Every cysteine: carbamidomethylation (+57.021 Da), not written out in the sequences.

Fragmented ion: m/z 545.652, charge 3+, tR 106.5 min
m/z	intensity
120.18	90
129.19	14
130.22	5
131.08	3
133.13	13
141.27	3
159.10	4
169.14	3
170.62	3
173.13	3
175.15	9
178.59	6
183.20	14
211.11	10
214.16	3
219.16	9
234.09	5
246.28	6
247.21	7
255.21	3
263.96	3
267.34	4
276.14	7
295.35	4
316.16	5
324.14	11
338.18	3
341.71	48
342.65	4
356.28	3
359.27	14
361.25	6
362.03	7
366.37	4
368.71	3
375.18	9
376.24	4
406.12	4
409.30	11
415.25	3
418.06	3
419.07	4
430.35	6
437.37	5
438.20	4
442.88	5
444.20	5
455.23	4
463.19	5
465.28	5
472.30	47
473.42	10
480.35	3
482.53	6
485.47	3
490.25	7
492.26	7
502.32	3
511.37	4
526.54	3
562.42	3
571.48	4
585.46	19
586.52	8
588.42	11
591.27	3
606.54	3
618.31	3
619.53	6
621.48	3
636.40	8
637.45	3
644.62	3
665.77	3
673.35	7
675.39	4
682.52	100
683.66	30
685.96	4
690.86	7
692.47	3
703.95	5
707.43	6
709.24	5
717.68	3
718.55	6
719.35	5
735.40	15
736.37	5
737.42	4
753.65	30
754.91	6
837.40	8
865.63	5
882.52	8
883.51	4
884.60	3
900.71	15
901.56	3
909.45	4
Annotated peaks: {"120.18": "immonium F", "175.15": "y1", "219.16": "a2", "246.28": "y2", "247.21": "b2", "341.71": "y6++", "359.27": "y3", "375.18": "b3", "472.30": "y4", "473.42": "y4 13C", "585.46": "y5", "586.52": "y5 13C", "588.42": "b5", "682.52": "y6", "683.66": "y6 13C", "735.40": "b6", "736.37": "b6 13C", "753.65": "y7", "882.52": "b7", "883.51": "b7 13C", "900.71": "y8", "901.56": "y8 13C"}
Call: VFQVNFFAPILLAR
Certainty: 99%
Mods: none; Formula: C81H123N19O17; Theoretical neutral mass: 1633.9344 Da; Backbone bonds with an ion: 11 of 13; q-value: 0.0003; Precursor neutral mass: 1633.934 Da; Order taken from the database: V1-F2, V4-N5

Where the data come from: The biological material was derived from Methylorubrum extorquens PA1. Sample conditions: strain: PA1; material: bacterial cells. Digestion was done with trypsin. Instrument: Orbitrap Fusion, HCD. Expect fragment mass errors of up to 0.5 m/z.